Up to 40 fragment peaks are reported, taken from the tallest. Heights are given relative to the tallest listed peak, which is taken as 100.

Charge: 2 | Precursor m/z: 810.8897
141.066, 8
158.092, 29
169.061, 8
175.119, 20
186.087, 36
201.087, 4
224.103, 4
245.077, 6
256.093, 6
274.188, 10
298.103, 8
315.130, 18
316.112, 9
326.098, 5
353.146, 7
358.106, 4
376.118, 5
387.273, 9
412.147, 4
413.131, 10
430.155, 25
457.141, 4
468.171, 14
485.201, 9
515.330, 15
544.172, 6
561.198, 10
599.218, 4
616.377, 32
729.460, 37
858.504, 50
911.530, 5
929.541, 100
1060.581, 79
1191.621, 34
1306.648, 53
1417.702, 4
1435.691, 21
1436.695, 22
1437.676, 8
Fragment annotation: 175.119 (y1), 274.188 (y2), 387.273 (y3), 515.330 (y4), 616.377 (y5), 729.460 (y6), 858.504 (y7), 929.541 (y8), 1060.581 (y9), 1191.621 (y10), 1306.648 (y11), 1435.691 (y12), 186.087 (b2), 315.130 (b3), 430.155 (b4), 561.198 (b5), 911.530 (y8-18), 169.061 (b2-17), 298.103 (b3-17), 412.147 (b4-18), 413.131 (b4-17), 544.172 (b5-17), 158.092 (a2), 201.087 (internal AE), 245.077 (internal ED), 316.112 (internal AED), 358.106 (internal EDM-18), 376.118 (internal EDM), 1436.695 (y12 M+1)
Ranking:
1) NAEDMMAELTQLVR	very high
Monoisotopic mass: 1619.7647 Da; Explained intensity: 90%; Backbone bonds with an ion: 12 of 13; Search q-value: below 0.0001; Stretches of unproven order: N1-A2

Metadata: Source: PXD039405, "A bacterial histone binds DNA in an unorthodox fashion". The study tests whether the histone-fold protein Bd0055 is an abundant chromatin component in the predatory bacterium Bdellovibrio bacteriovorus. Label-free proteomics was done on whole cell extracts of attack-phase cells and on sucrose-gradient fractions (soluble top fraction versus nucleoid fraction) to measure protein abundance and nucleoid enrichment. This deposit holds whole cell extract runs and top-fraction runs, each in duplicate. Sample details: organism: Bdellovibrio bacteriovorus; material: cells; extract: whole cell extract; method: Q Exactive, HCD, 120 min gradient. Peptides were produced with trypsin as the protease. Ion dissociation was performed by HCD.